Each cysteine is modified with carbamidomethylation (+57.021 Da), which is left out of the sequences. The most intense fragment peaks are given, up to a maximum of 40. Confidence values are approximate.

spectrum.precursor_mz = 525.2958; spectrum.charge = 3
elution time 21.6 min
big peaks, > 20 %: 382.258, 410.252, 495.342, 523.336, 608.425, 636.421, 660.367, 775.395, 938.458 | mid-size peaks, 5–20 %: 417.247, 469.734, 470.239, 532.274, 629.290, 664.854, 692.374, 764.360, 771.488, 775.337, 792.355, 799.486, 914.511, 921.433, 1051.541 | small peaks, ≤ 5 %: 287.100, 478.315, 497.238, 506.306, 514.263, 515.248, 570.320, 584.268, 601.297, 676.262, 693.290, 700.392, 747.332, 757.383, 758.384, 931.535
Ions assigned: 417.247 y4, 532.274 y5 +D, 660.367 y6 +K, 775.395 y7 +D, 938.458 y8 +Y, 469.734 y8++, 1051.541 y9 +I, 410.252 b4, 523.336 b5 +I, 636.421 b6 +I, 799.486 b7 +Y, 914.511 b8 +D, 664.854 b12++, 514.263 y5-H2O, 515.248 y5-NH3, 757.383 y7-H2O, 921.433 y8-NH3, 506.306 b5-NH3, 570.320 b10-H2O++, 382.258 a4, 495.342 a5, 608.425 a6, 771.488 a7, 287.100 int. DNG, 470.239 y8++ isotope
Top hit: RGPVIIYDKDNGVK
Certainty: almost certain
Precursor error: +2.0 ppm
Bonds covered: 8 of 13
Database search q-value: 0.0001

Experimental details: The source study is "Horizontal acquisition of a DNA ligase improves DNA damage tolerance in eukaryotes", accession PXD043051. Derived from Adineta vaga. Digest: trypsin. Instrument of acquisition: timsTOF Pro.